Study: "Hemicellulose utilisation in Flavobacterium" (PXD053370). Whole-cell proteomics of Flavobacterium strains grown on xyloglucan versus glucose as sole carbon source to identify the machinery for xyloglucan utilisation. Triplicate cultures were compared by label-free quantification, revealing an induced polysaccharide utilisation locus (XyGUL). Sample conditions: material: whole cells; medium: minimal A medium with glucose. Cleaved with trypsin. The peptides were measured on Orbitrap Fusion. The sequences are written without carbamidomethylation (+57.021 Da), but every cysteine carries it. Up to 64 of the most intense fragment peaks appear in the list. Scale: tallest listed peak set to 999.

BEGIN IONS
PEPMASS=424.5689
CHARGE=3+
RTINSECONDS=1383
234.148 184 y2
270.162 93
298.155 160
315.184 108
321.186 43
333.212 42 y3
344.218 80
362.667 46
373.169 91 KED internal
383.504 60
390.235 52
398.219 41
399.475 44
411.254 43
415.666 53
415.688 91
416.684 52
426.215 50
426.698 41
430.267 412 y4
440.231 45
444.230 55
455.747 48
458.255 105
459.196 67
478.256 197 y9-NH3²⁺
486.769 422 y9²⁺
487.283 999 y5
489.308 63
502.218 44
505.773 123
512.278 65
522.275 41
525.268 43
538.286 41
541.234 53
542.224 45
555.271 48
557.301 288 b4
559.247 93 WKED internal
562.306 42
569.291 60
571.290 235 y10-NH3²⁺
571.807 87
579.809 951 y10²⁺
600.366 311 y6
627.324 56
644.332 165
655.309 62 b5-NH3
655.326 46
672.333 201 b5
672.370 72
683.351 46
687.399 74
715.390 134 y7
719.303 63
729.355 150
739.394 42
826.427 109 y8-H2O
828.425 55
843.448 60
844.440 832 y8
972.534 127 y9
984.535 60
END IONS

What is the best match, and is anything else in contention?
LWKEDIGPVSK
Estimated confidence: 0.99
Other possibilities: nothing close

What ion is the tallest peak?
At m/z 487.283: y5, corresponding to the last 5 residues (GPVSK), charge 1+.

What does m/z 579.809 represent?
The peak at m/z 579.809 is the ion y10²⁺, which here means the last 10 residues (WKEDIGPVSK), charge 2+.